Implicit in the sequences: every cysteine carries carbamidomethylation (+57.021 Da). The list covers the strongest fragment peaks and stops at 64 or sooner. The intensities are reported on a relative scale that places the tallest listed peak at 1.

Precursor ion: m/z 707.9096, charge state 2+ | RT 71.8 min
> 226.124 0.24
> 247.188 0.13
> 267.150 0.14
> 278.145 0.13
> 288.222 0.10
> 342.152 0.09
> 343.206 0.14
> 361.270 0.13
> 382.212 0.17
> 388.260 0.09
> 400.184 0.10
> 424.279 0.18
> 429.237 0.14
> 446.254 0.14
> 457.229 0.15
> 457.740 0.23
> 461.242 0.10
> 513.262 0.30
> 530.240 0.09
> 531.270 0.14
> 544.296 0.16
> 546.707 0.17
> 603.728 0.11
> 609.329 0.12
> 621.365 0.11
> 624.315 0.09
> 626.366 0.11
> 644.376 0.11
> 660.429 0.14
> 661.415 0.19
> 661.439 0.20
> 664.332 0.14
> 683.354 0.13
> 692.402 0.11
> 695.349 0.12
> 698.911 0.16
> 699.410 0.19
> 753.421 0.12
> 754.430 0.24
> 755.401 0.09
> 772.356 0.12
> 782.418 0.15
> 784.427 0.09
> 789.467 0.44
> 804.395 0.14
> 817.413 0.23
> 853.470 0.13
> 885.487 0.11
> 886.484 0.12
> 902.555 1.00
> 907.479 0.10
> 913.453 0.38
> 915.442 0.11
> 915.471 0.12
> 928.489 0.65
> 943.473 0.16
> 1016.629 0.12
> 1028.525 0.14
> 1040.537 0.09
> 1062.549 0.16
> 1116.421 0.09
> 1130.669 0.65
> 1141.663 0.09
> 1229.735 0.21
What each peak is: [(660.43, "y6"), (789.47, "y7"), (902.56, "y8"), (1130.67, "y10"), (1229.74, "y11"), (400.18, "b4"), (513.26, "b5"), (755.40, "b7"), (943.47, "b9"), (609.33, "b6-17"), (698.91, "prec-18(2+)"), (699.41, "prec-18(2+) iso1")]
Likeliest peptide: NAVDLLETSLLVK (secure)
Molecular formula: C63H111N15O21 | Theoretical neutral mass: 1413.8079 Da | Error: -2.3 ppm | Intensity explained: 31% | Residues whose order the peaks leave open: N1-A2, T8-S9, L10-K13

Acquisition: Digestion of the proteins employed trypsin. The mass spectrometer was Q Exactive.